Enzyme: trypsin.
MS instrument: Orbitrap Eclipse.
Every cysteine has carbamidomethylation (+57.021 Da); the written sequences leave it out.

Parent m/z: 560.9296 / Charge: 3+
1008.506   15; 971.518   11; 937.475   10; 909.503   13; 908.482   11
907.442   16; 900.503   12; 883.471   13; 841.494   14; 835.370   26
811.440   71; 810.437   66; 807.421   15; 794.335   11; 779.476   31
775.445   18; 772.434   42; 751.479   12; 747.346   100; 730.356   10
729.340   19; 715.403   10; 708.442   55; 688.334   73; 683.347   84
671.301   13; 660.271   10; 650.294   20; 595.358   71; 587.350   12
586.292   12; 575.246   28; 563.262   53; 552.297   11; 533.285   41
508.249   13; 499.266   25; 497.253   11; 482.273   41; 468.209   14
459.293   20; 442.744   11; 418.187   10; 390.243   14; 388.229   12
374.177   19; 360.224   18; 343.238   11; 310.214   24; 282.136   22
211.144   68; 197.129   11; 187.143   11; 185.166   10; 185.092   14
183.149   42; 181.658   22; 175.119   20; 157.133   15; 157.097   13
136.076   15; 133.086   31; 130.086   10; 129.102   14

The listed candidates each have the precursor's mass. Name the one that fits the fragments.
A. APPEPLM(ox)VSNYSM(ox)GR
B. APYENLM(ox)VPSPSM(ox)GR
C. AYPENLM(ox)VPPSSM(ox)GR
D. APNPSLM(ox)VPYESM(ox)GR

Candidate B, APYENLM(ox)VPSPSM(ox)GR.

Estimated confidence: 0.99
Assignments: immonium Y at 136.076, y1 at 175.119, y5^2 at 282.136, y7^2 at 374.177, y5-CH4SO at 499.266, y5 at 563.262, b5 at 575.246, y6-CH4SO at 586.292, y6 at 650.294, b6-NH3 at 671.301, y7-CH4SO at 683.347, b6 at 688.334, y7-H2O at 729.340, y7 at 747.346, b7 at 835.370
Probably mixed in: LRPDILAQGQQVAAAK, charge 3, m/z 560.32; its peaks: y4 at 360.224, y5 at 459.293, b4 at 482.273, y6 at 587.350, b5 at 595.358, b6 at 708.442, y8 at 772.434, b7 at 779.476